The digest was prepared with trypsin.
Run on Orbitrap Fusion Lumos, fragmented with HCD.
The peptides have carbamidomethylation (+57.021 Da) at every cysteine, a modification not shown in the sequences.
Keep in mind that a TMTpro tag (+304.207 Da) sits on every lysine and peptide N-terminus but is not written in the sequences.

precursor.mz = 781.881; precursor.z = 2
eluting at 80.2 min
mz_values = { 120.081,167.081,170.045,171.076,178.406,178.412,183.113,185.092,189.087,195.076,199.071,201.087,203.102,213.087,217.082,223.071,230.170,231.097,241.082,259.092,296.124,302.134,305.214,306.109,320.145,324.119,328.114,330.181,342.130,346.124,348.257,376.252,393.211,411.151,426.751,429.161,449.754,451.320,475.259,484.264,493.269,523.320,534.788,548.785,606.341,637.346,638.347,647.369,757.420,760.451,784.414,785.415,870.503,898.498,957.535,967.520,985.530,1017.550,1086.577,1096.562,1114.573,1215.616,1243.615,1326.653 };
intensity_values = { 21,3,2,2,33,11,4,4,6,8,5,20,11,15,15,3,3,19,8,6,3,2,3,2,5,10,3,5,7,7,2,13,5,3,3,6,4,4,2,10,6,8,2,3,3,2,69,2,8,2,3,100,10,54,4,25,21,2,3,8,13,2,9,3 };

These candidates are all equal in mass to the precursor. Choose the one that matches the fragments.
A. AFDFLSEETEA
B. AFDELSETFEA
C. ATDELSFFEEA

Answer: A (AFDFLSEETEA). A count of matched b and y ions gives 9 for A, 5 for B and 2 for C.

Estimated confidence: confident
Ions assigned: 120.081 (immonium F), 189.087 (internal SE-28), 199.071 (internal SE-18), 201.087 (y2-18), 203.102 (internal ET-28), 213.087 (internal ET-18), 217.082 (internal SE), 231.097 (internal ET), 241.082 (internal EE-18), 259.092 (internal EE), 302.134 (y3-18), 305.214 (tag ion), 320.145 (y3), 328.114 (internal SEE-18), 346.124 (internal SEE), 348.257 (a1), 376.252 (b1), 523.320 (b2), 638.347 (b3), 757.420 (a4), 785.415 (b4), 870.503 (a5), 898.498 (b5), 957.535 (a6), 967.520 (b6-18), 985.530 (b6), 1086.577 (a7), 1096.562 (b7-18), 1114.573 (b7), 1215.616 (a8), 1243.615 (b8), 1326.653 (b9-18)